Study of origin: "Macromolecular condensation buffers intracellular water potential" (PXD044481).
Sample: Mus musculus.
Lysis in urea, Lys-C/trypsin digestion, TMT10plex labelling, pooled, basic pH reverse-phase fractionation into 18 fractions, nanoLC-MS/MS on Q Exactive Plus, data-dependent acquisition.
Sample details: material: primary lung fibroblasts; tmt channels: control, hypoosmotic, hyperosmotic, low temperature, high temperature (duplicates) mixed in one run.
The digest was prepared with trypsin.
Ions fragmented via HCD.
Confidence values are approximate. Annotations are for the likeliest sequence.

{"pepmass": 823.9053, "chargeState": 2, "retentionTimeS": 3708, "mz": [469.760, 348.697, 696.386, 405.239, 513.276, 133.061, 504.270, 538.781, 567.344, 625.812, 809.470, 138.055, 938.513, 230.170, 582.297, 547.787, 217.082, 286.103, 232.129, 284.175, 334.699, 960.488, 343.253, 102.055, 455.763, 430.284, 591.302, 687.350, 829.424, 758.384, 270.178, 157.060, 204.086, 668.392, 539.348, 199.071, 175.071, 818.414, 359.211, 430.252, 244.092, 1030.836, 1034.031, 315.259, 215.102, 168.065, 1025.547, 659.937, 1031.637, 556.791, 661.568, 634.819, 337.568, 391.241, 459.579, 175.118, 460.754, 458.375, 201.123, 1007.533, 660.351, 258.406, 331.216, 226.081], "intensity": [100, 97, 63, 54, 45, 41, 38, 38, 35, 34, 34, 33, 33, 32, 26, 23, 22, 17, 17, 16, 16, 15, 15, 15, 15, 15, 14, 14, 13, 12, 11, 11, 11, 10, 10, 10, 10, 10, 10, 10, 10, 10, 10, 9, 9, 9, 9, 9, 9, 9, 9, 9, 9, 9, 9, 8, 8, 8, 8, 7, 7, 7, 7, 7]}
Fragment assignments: 133.061 -> y1 +N, 232.129 -> y2 +V, 343.253 -> b1 +[TMT6plex]-I, 430.284 -> b2 +S, 567.344 -> b3 +H, 696.386 -> b4 +E, 809.470 -> b5 +L, 938.513 -> b6 +E, 469.760 -> b6++, 1025.547 -> b7 +S, 513.276 -> b7++, 556.791 -> b8++ +S, 215.102 -> y2-NH3, 460.754 -> b6-H2O++, 1007.533 -> b7-H2O, 504.270 -> b7-H2O++, 547.787 -> b8-H2O++, 591.302 -> b9-H2O++, 634.819 -> b10-H2O++, 315.259 -> a1, 539.348 -> a3, 668.392 -> a4, 157.060 -> internal-SS-H2O, 175.071 -> internal-SS, 199.071 -> internal-ES-H2O, 217.082 -> internal-ES, 102.055 -> imm(E), 230.170 -> whole tag
Top hit: [TMT6plex]-ISHELESSSSEVN
Probability: 99%
Other candidates: none close
Modifications: a TMT 6/10/11-plex tag on the N-terminus
Elemental formula: C65[13C]4H112N17[15N]O28
Precursor error: -2.3 ppm
Share of listed intensity explained: 52%
Cleavages seen: 10 of 12
Protein match: Osteopontin (Spp1, P10923)
Residues: 282-294
Protein's organism: Mus musculus
Precursor neutral mass: 1645.796 Da
Apparently also in the isolation window: [TMT6plex]-EAAADAAPGPSASFR, charge 2, m/z 823.92; its peaks: 175.118 -> y1, 430.252 -> b2, 687.350 -> b5, 758.384 -> b6, 818.414 -> y8, 829.424 -> b7, 960.488 -> y10